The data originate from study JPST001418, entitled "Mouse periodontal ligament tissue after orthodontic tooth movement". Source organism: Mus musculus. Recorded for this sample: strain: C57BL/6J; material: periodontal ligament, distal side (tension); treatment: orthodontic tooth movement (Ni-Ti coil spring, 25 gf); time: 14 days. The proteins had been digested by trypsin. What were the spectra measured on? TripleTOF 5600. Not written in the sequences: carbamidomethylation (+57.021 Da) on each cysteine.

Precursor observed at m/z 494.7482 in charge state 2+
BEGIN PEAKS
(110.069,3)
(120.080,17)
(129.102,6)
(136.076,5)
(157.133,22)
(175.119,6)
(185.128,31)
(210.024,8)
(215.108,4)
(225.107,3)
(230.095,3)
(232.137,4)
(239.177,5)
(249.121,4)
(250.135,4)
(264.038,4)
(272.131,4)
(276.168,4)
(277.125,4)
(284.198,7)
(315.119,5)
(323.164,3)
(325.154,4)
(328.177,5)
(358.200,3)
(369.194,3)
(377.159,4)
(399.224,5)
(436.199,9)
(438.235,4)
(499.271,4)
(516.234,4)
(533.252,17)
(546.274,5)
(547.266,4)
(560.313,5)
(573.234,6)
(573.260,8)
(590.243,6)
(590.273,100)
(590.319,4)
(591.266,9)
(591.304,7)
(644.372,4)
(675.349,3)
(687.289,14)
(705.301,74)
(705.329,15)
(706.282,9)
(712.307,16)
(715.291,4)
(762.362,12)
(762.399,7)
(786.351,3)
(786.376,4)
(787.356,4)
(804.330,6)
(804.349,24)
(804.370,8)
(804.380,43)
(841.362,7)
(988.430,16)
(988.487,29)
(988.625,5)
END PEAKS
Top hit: ALVDGPCTR (confident, 99%)
Formula: C40H69N13O14S
Calculated mass: 987.4808 Da
Precursor error: +1.1 ppm
Matched intensity: 49%
Measured neutral mass: 987.482 Da
Fragment ions:
BEGIN PEAKS
(110.069,3) <?>
(120.080,17) <?>
(129.102,6) <?>
(136.076,5) <?>
(157.133,22) <a(2)>
(175.119,6) <y(1)>
(185.128,31) <b(2)>
(210.024,8) <?>
(215.108,4) <?>
(225.107,3) <?>
(230.095,3) <?>
(232.137,4) <?>
(239.177,5) <?>
(249.121,4) <?>
(250.135,4) <?>
(264.038,4) <?>
(272.131,4) <?>
(276.168,4) <y(2)>
(277.125,4) <?>
(284.198,7) <b(3)>
(315.119,5) <?>
(323.164,3) <?>
(325.154,4) <?>
(328.177,5) <?>
(358.200,3) <?>
(369.194,3) <?>
(377.159,4) <?>
(399.224,5) <b(4)>
(436.199,9) <y(3)>
(438.235,4) <b(5)-H2O>
(499.271,4) <?>
(516.234,4) <?>
(533.252,17) <y(4)>
(546.274,5) <?>
(547.266,4) <?>
(560.313,5) <?>
(573.234,6) <?>
(573.260,8) <?>
(590.243,6) <?>
(590.273,100) <y(5)>
(590.319,4) <?>
(591.266,9) <?>
(591.304,7) <?>
(644.372,4) <?>
(675.349,3) <?>
(687.289,14) <y(6)-H2O>
(705.301,74) <y(6)>
(705.329,15) <?>
(706.282,9) <?>
(712.307,16) <?>
(715.291,4) <?>
(762.362,12) <?>
(762.399,7) <?>
(786.351,3) <?>
(786.376,4) <?>
(787.356,4) <?>
(804.330,6) <?>
(804.349,24) <?>
(804.370,8) <y(7)>
(804.380,43) <?>
(841.362,7) <?>
(988.430,16) <?>
(988.487,29) <precursor>
(988.625,5) <?>
END PEAKS